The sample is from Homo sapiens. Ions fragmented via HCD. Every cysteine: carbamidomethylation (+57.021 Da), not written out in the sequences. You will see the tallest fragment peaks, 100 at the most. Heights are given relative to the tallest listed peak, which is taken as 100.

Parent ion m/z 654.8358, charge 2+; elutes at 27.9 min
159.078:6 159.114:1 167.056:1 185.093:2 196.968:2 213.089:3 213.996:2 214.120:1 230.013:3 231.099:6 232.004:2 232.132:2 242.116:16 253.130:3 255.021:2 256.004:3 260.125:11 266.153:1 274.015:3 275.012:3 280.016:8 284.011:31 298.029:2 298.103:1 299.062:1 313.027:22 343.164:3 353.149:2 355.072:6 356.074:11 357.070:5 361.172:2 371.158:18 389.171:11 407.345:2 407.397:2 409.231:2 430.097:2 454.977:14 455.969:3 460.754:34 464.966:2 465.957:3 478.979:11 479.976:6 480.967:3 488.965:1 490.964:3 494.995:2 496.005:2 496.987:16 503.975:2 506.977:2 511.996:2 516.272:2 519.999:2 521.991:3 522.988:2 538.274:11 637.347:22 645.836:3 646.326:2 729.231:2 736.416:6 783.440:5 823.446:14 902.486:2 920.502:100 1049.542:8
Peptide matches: {"TGTEPSVVERPH": 0.99}
Modifications: none
Formula: C55H89N17O20
Monoisotopic mass: 1307.6470 Da
Mass error: +7.7 ppm
Bond coverage: 9 of 11
Species: Homo sapiens
Neutral mass: 1307.657 Da
Marked peaks: 253.130 (y2); 409.231 (y3); 538.274 (y4); 637.347 (y5); 736.416 (y6); 823.446 (y7); 920.502 (y8); 460.754 (y8++); 1049.542 (y9); 159.078 (b2); 260.125 (b3); 389.171 (b4); 902.486 (y8-H2O); 516.272 (y9-H2O++); 242.116 (b3-H2O); 371.158 (b4-H2O); 232.132 (a3); 361.172 (a4); 645.836 (precursor-H2O++); 646.326 (precursor-NH3++); 185.093 (int. PS); 213.089 (int. TE-H2O); 231.099 (int. TE)